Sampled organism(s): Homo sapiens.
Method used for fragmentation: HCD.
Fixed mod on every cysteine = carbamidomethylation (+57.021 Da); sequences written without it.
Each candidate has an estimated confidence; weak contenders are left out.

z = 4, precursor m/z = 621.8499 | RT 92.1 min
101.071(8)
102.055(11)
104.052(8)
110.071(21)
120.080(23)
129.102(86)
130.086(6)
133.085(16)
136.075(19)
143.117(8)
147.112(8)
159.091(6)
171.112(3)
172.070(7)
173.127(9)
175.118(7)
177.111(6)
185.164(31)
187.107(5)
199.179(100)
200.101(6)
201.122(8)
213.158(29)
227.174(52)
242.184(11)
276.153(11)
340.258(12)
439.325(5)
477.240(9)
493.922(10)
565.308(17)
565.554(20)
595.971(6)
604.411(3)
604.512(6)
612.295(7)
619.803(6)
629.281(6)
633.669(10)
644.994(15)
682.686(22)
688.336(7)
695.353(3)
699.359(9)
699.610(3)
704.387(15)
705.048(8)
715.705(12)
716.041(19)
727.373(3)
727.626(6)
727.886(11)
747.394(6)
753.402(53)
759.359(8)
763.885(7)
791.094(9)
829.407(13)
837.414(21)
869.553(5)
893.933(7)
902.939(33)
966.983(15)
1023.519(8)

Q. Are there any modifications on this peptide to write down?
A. No modification to report.

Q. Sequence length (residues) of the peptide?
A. 22 amino acid residues.

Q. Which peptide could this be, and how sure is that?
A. LILVIKMGVAAHKKSHEESHKE - 99%

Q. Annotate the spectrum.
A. a(2) (199.179); y(20)+++ (753.402); b(2) (227.174); y(16)++ (902.939); int LV-CO (185.164); int LV (213.158); y(18)+++ (682.686); y(15)++ (837.414); imm H (110.071); y(20)++++ M+1 (565.554); y(19)+++ M+1 (716.041); y(20)++++ (565.308); y(17)+++ (644.994); y(17)++ (966.983); y(19)+++ (715.705); b(3) (340.258); imm E (102.055); int IK (242.184); y(2) (276.153); y(21)+++ (791.094); y(13)++ (759.359); y(18)++ (1023.519); int VA-CO (143.117); imm M (104.052); y(16)-H2O++ (893.933); y(11)++ (688.336); y(10)++ (619.803); y(5) (629.281); b(4) (439.325); int VA (171.112)